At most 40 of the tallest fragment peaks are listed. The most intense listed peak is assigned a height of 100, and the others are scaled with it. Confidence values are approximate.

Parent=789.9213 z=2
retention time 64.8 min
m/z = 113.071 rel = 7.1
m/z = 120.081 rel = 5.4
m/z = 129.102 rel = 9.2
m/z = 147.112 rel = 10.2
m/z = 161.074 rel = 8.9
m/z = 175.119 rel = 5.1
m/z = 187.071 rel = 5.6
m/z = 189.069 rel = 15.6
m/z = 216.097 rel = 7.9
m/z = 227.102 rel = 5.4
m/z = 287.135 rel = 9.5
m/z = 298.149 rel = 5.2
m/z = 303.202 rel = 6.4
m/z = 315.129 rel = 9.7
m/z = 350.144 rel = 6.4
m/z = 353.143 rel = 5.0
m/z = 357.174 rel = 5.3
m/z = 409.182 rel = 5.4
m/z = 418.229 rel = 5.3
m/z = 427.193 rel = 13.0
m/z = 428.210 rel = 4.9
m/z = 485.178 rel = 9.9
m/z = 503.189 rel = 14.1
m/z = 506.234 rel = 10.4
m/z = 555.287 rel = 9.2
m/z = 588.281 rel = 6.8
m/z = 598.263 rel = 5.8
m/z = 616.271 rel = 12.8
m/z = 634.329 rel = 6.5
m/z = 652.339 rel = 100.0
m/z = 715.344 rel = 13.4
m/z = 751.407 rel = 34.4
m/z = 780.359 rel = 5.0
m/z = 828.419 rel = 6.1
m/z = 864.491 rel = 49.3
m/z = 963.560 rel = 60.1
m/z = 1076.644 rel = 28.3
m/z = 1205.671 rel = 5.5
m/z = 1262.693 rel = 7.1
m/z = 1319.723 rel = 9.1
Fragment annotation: 129.102 [y1-H2O], 147.112 [y1], 161.074 [a2], 187.071 [GE internal], 189.069 [b2], 303.202 [y3], 315.129 [AGGE internal], 350.144 [PHD internal], 357.174 [GGEI internal], 409.182 [HDGV internal], 418.229 [y4], 485.178 [b6-H2O], 503.189 [b6], 506.234 [PHDGV internal], 555.287 [y5], 588.281 [a7], 598.263 [b7-H2O], 616.271 [b7], 634.329 [y6-H2O], 652.339 [y6], 715.344 [b8], 751.407 [y7], 828.419 [b9], 864.491 [y8], 963.560 [y9], 1076.644 [y10], 1205.671 [y11], 1262.693 [y12], 1319.723 [y13]
Best match: GMAGGEIVIVPHDGVK, probability 0.99
Mods: none
Formula: C69H115N19O21S
Error: +2.8 ppm
Explained intensity: 87%
Bond coverage: 13 of 15
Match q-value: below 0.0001
Observed mass: 1577.828 Da
Order taken from the database: G1-M2, G14-V15

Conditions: The biological material was derived from Marchantia polymorpha. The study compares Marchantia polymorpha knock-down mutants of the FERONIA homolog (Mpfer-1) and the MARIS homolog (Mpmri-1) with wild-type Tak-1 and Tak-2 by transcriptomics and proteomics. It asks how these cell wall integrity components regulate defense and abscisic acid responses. Experimental condition: run type: fraction series; material: thallus with rhizoids; pooled conditions: Tak-1, Tak-2, Mpfer-1, Mpmri-1; extract: strong cation exchange fractionation; fraction: SCX fraction 8. Proteolysis: trypsin. Setup: Q Exactive Plus, HCD.